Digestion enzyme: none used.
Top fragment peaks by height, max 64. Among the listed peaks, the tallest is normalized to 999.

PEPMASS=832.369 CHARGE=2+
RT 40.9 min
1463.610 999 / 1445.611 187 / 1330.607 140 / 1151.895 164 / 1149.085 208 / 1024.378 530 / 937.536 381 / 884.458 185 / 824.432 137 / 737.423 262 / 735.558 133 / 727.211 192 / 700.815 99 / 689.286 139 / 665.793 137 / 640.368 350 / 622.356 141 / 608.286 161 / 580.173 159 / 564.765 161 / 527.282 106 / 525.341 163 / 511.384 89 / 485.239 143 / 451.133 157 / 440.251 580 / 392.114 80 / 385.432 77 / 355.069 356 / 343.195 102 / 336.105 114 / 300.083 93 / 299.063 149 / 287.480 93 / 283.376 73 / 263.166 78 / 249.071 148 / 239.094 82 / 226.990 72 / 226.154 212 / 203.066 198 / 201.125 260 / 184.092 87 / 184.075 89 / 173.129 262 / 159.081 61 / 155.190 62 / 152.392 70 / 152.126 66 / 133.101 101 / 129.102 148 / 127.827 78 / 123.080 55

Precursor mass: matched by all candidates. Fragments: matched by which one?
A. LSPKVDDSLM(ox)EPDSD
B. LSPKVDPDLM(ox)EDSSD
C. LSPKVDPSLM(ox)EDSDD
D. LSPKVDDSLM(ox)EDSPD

Candidate C.

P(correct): 99%
Matched peaks: 249.071 = y2, 336.105 = y3, 451.133 = y4, 580.173 = y5, 727.211 = y6, 1024.378 = y9, 1463.610 = y13, 201.125 = b2, 525.341 = b5, 640.368 = b6, 737.423 = b7, 937.536 = b9, 1445.611 = y13-H2O, 622.356 = b6-H2O, 173.129 = a2, 203.066 = internal DS, 226.154 = internal PK, 343.195 = internal KVD, 392.114 = internal M(ox)ED, 440.251 = internal PKVD, 689.286 = internal PSLM(ox)ED